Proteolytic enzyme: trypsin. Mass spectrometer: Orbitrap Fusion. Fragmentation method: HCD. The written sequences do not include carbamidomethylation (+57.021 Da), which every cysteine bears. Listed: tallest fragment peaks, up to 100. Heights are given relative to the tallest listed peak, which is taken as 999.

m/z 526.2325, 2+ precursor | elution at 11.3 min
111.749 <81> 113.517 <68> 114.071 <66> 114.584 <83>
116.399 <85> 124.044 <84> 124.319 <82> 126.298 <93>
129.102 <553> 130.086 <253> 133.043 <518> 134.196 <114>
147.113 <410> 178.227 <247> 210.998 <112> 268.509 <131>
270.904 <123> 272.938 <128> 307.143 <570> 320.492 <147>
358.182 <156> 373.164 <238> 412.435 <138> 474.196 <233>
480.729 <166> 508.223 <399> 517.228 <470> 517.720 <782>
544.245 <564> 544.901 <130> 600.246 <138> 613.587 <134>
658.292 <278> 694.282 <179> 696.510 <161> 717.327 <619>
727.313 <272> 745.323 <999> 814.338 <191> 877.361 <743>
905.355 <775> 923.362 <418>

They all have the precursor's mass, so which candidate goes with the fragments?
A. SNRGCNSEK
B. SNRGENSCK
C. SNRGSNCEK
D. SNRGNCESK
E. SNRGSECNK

(B)
b and y ions that find a matching peak: 4 for A, 10 for B, 4 for C, 4 for D and 4 for E.

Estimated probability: 98%
Annotation:
- y1-18, 129.10
- y1-17, 130.09
- imm. C(cam), 133.04
- y1, 147.11
- y2, 307.14
- b3, 358.18
- b7^2, 373.16
- y8-17^2, 474.20
- y4, 508.22
- precursor-18^2, 517.23
- precursor-17^2, 517.72
- b5, 544.25
- b6, 658.29
- y6, 694.28
- a7, 717.33
- b7-18, 727.31
- b7, 745.32
- a8, 877.36
- b8, 905.36